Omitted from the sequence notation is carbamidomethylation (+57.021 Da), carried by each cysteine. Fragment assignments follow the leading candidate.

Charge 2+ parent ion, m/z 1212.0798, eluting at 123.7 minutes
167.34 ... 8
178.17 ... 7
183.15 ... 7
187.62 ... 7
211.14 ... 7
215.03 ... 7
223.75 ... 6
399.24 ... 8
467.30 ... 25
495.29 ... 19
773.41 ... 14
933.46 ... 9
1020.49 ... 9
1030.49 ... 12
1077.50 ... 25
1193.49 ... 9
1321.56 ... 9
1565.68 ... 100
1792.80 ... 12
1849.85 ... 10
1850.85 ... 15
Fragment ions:
y7: 773.41
y8 +C: 933.46
y9 +S: 1020.49
y10 +G: 1077.50
y12 +ED: 1321.56
y14 +PF: 1565.68
y17 +GGL: 1792.80
y18 +G: 1849.85
y20++ +PL: 1030.49
internal PL-CO: 183.15
internal PL: 211.14
internal PLGGGL: 495.29
y18 M+1: 1850.85
Peptide matches:
  LSYPLGGGLPFEDGSCGPETLTR (good)
Theoretical neutral mass: 2422.1475 Da | Mass error: -1.0 ppm | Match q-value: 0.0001 | Order taken from the database: L1-Y3, P4-L5, G7-L9, P10-F11, E12-D13, G17-R23

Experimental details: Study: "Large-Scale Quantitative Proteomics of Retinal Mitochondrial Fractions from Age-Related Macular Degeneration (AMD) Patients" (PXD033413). Source species: Homo sapiens. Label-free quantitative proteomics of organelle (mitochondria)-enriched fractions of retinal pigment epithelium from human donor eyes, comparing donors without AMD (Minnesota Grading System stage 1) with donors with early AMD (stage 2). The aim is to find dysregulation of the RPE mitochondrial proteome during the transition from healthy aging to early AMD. The digest was prepared with trypsin. Data were collected on Orbitrap Fusion Lumos.